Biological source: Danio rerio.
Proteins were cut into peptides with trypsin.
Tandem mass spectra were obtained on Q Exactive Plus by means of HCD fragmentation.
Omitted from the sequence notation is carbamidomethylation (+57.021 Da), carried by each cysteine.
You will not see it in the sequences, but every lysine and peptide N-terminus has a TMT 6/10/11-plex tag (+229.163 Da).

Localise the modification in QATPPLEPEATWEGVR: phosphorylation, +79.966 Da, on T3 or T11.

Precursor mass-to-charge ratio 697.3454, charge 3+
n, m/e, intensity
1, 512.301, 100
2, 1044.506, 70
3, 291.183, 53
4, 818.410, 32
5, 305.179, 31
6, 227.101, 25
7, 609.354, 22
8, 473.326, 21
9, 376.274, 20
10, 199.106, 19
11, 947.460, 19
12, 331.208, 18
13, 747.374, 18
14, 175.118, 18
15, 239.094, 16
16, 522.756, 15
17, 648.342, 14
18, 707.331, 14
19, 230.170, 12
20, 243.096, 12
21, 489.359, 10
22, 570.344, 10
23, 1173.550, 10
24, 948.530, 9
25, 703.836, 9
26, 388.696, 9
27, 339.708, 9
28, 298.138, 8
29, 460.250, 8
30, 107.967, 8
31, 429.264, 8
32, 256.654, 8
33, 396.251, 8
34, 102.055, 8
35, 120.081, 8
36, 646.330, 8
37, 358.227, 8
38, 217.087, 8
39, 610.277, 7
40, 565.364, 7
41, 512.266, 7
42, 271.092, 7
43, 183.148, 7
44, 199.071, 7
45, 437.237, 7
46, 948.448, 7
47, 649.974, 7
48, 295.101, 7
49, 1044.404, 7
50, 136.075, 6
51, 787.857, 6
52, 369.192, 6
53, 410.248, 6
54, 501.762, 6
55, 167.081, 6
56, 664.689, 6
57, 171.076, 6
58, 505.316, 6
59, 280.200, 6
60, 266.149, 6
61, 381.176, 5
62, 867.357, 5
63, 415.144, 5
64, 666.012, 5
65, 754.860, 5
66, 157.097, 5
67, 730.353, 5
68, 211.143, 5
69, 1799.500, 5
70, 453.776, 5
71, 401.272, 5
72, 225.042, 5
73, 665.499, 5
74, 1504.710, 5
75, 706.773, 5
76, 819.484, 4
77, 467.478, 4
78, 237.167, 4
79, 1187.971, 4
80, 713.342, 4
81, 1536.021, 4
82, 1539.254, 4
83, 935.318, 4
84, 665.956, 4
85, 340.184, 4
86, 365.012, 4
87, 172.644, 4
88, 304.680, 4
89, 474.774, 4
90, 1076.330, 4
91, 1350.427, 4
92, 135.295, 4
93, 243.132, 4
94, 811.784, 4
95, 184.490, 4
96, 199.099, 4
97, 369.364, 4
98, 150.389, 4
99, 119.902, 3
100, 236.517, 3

It is on T3, making the peptide QAT(ph)PPLEPEATWEGVR. T3 fits y7 at 818.410, y8 at 947.460 and y9 at 1044.506; the alternative, T11, fails to.

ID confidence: 0.99
Identified fragments:
175.118: y1
331.208: y3
460.250: y4
646.330: y5
747.374: y6
818.410: y7
947.460: y8
1044.506: y9
522.756: y9++
1173.550: y10
358.227: b1
429.264: b2
610.277: b3
707.331: b4
730.353: y6-NH3
512.301: b3-H3PO4
609.354: b4-H3PO4
819.484: b6-H3PO4
948.530: b7-H3PO4
401.272: a2
298.138: int PEA
340.184: int PLE
437.237: int PPLE
102.055: immonium E
230.170: intact tag